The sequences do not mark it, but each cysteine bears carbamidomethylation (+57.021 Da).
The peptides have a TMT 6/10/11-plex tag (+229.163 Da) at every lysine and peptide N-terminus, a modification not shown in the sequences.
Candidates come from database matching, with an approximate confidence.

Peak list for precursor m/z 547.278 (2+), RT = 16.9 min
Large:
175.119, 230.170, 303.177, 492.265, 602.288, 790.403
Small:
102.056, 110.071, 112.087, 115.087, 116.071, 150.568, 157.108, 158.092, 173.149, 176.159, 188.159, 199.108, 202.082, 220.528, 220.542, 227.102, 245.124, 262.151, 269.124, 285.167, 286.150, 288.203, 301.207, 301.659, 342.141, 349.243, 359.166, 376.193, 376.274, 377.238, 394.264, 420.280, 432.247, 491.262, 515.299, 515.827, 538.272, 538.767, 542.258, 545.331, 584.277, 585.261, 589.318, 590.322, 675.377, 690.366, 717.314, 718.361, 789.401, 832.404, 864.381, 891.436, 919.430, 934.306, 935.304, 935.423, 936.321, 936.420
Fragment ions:
| m/z | ion |
|---|---|
| 175.12 | y1+ +R |
| 262.15 | y2+ +S |
| 376.19 | y3+ +N |
| 602.29 | y5+ +PE |
| 717.31 | y6+ +D |
| 377.24 | b1+ +F |
| 492.27 | b2+ +D |
| 589.32 | b3+ +P |
| 718.36 | b4+ +E |
| 832.40 | b5+ +N |
| 919.43 | b6+ +S |
| 157.11 | y1-H2O+ |
| 158.09 | y1-NH3+ |
| 245.12 | y2-NH3+ |
| 584.28 | y5-H2O+ |
| 585.26 | y5-NH3+ |
| 349.24 | a1+ |
| 690.37 | a4+ |
| 891.44 | a6+ |
| 538.27 | precursor-H2O++ |
| 538.77 | precursor-NH3++ |
| 199.11 | PE-CO internal |
| 202.08 | NS internal |
| 227.10 | PE internal |
| 102.06 | imm(E) |
| 112.09 | imm(R-NH3) |
| 230.17 | whole tag |
Ranking: {"FDPENSR": "99%"}
PTMs: only the fixed ones
Formula: C44[13C]4H73N12[15N]O16
Calculated monoisotopic mass: 1092.5403 Da
Explained intensity: 70%
Backbone bonds with an ion: 6 of 6
Protein match: Glycosyltransferase (DQK91_03555, A0A6P1ZKB6)
Protein's organism: Oceanidesulfovibrio marinus
Neutral mass: 1092.541 Da

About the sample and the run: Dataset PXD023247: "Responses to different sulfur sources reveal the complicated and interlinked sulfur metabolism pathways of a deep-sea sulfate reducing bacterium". The sample comes from Oceanidesulfovibrio marinus. The peptides result from digestion with trypsin. The peptide ions were fragmented by HCD; the mass spectrometer was Q Exactive Plus.